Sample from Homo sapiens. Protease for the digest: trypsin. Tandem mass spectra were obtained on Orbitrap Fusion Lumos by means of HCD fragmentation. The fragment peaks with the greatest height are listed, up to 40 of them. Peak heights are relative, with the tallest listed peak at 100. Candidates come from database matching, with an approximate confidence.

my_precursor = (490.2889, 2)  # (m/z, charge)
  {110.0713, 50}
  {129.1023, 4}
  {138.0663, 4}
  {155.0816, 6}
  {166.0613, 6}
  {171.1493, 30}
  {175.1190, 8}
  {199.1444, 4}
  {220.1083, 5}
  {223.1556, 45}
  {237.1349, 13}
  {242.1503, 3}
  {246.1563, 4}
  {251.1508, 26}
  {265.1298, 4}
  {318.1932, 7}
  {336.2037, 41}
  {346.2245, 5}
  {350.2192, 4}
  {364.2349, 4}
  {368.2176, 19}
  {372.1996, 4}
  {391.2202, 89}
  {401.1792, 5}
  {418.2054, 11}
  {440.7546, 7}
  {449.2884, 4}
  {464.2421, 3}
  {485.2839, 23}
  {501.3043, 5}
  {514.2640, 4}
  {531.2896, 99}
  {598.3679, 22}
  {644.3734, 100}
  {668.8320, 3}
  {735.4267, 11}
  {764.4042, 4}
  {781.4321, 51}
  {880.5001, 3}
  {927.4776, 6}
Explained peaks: 175.1190 = y1 +R | 418.2054 = y3 +QS(fo) | 531.2896 = y4 +I | 644.3734 = y5 +I | 781.4321 = y6 +H | 391.2202 = y6++ | 880.5001 = y7 +V | 440.7546 = y7++ | 199.1444 = b2 +VV | 336.2037 = b3 +H | 449.2884 = b4 +I | 401.1792 = y3-NH3 | 514.2640 = y4-NH3 | 764.4042 = y6-NH3 | 318.1932 = b3-H2O | 171.1493 = a2 | 223.1556 = int HI-CO | 237.1349 = int VH | 242.1503 = int IQ | 251.1508 = int HI | 350.2192 = int VHI | 364.2349 = int HII | 110.0713 = imm(H)
Call: VVHIIQS(fo)R
Reliability: 0.90
Not ruled out: n/a
PTMs: formylation on S7; Monoisotopic mass: 978.5611 Da; Explained intensity: 82%; Residues the ladder does not order: Q6-S7